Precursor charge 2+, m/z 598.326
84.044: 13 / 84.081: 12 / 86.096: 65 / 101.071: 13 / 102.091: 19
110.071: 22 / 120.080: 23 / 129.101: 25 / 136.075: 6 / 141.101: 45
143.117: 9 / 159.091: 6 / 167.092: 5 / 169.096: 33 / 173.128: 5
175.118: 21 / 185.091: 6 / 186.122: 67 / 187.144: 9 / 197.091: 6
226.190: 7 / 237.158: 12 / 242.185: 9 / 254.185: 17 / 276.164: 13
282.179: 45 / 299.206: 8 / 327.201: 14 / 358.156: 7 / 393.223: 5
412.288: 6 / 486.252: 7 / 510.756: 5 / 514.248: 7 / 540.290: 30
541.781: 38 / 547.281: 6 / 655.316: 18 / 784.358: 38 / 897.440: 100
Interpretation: LK(cam)LEDFFAR, probability 85%; (cam)-LKLEDFFAR, probability 5%
Too few site-determining ions to place the modification firmly.
Chemical formula: C56H86N14O15; Monoisotopic mass: 1194.6397 Da; Cleavages seen: 7 of 8; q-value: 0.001; From protein: Glucose-6-phosphate 1-dehydrogenase (G6PD, P11413); Organism: Homo sapiens; Neutral mass: 1194.637 Da; Order taken from the database: F7-A8
Explained peaks (best match): 84.04 [immonium E-H2O], 86.10 [immonium L/I], 120.08 [immonium F], 175.12 [y1], 282.18 [b2-NH3], 299.21 [b2], 358.16 [LED internal], 393.22 [y3], 412.29 [b3], 540.29 [y4], 541.78 [y8(2+)], 655.32 [y5], 784.36 [y6], 897.44 [y7]

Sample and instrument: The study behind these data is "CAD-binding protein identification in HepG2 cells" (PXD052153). The sample analysed here came from Homo sapiens. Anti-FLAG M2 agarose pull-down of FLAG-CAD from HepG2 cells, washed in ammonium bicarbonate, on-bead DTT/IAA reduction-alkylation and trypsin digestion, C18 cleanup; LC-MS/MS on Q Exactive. The sample: strain: HepG2; material: cell lysate; genotype: stable expression of FLAG-tagged CAD; treatment: pull-down with bait FLAG-CAD; extract: anti-FLAG M2 affinity purification, on-bead tryptic digest. The peptides come from proteins digested with trypsin. Run on Q Exactive, fragmented with HCD.